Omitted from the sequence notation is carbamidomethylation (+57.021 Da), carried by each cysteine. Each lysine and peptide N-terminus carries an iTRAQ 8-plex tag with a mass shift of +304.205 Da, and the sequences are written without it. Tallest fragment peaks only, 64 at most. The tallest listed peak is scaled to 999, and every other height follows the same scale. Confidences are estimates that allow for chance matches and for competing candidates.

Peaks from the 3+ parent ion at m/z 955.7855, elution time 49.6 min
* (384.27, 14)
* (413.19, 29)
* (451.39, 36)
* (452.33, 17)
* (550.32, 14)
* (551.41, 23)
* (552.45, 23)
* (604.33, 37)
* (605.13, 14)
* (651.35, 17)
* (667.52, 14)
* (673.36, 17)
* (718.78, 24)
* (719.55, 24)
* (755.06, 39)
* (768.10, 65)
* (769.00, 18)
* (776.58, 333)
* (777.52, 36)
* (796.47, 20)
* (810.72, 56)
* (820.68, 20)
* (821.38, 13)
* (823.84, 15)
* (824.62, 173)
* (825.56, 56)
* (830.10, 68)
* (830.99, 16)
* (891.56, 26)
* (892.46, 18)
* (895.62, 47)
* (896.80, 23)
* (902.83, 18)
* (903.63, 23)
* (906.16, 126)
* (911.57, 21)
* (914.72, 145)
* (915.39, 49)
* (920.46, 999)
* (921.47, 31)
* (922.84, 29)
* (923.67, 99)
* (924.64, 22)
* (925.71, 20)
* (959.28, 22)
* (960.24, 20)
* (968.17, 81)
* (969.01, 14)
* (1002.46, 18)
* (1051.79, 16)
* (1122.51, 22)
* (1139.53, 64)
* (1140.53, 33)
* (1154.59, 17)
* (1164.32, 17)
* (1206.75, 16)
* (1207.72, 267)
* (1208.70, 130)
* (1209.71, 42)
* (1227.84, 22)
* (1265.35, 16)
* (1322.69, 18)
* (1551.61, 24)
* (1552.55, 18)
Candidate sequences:
1. MSDYSTGGPPP(ox)GPPPPAGGGGGAAGAGGGPP (30%)
2. M(ox)SDYSTGGPPPGPPPPAGGGGGAAGAGGGPP (20%)
3. something unlisted (50%)
Observed mass: 2864.335 Da
Annotated peaks, assuming the first: 824.62 y22-H2O 2+

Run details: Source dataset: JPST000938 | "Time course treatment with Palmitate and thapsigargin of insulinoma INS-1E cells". Species of origin: Rattus rattus. The digesting enzyme was trypsin. Run on LTQ Orbitrap Velos, fragmented with CID. MS2 resolution: low (0.5 m/z tolerance).